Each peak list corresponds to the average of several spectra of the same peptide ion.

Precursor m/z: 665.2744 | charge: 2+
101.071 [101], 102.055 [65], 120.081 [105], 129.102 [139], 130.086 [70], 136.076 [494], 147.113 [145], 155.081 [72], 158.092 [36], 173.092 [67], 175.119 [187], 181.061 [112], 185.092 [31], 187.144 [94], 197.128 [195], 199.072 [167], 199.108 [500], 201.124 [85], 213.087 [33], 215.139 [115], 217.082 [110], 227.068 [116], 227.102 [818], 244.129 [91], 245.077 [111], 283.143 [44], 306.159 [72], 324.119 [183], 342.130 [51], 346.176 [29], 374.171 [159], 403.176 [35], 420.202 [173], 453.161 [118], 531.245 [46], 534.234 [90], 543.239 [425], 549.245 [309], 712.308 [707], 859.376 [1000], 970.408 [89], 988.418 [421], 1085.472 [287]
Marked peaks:
| m/z | ion |
|---|---|
| 175.119 | y1 +R |
| 306.159 | y2 +M |
| 420.202 | y3 +N |
| 549.245 | y4 +E |
| 712.308 | y5 +Y |
| 859.376 | y6 +F |
| 988.418 | y7 +E |
| 1085.472 | y8 +P |
| 543.239 | y8^2+ |
| 245.077 | b2 +ED |
| 342.130 | b3 +P |
| 158.092 | y1-NH3 |
| 403.176 | y3-NH3 |
| 970.408 | y7-H2O |
| 534.234 | y8-H2O^2+ |
| 227.068 | b2-H2O |
| 324.119 | b3-H2O |
| 453.161 | b4-H2O |
| 102.055 | a1 |
| 217.082 | a2 |
| 185.092 | int. DP-CO |
| 199.108 | int. PE-CO |
| 213.087 | int. DP |
| 227.102 | int. PE |
| 374.171 | int. PEF |
| 120.081 | imm. F |
| 136.076 | imm. Y |
Match: EDPEFYENMR
Confidence in the match: 99%
Modifications: none
Molecular formula: C57H80N14O21S
Explained intensity: 81%
Cleavages seen: 8 of 9
Protein match: Inducible lysine decarboxylase (cadA, P0A9H3)
Residues: 576-585

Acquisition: The sample material stems from Escherichia coli. The peptide ions were fragmented by HCD.